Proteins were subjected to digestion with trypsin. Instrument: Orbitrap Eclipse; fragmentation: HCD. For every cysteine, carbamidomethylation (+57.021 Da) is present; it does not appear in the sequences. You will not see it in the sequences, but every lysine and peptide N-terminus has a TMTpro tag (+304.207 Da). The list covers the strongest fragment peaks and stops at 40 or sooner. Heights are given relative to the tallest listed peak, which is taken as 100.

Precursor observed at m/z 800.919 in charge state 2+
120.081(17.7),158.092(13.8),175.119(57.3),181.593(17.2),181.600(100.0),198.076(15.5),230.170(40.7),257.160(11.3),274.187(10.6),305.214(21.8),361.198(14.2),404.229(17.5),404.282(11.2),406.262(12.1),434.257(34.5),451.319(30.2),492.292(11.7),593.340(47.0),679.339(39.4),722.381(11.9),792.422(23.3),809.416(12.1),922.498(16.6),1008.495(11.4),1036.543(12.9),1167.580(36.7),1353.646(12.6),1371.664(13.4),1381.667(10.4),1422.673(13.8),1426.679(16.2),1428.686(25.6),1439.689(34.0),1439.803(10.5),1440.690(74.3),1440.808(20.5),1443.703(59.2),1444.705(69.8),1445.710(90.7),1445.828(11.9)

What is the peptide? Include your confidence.
  EMNLSETAFVR [secure, 99%]

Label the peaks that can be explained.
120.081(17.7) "Imm-F",158.092(13.8) "y(1)-NH3",175.119(57.3) "y(1)",181.593(17.2) "?",181.600(100.0) "?",198.076(15.5) "?",230.170(40.7) "?",257.160(11.3) "y(2)-NH3",274.187(10.6) "y(2)",305.214(21.8) "cleaved tag",361.198(14.2) "?",404.229(17.5) "y(3)-NH3",404.282(11.2) "?",406.262(12.1) "a(1)",434.257(34.5) "b(1)",451.319(30.2) "?",492.292(11.7) "y(4)",593.340(47.0) "y(5)",679.339(39.4) "b(3)",722.381(11.9) "y(6)",792.422(23.3) "b(4)",809.416(12.1) "y(7)",922.498(16.6) "y(8)",1008.495(11.4) "b(6)",1036.543(12.9) "y(9)",1167.580(36.7) "y(10)",1353.646(12.6) "?",1371.664(13.4) "?",1381.667(10.4) "?",1422.673(13.8) "?",1426.679(16.2) "?",1428.686(25.6) "?",1439.689(34.0) "?",1439.803(10.5) "?",1440.690(74.3) "?",1440.808(20.5) "?",1443.703(59.2) "?",1444.705(69.8) "?",1445.710(90.7) "?",1445.828(11.9) "?"

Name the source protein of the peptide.
Phenazine biosynthesis-like domain-containing protein 2 (Pbld2, Q9CXN7), residues 41 to 51.

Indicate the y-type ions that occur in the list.
y1, y2, y4, y5, y6, y7, y8, y9 and y10.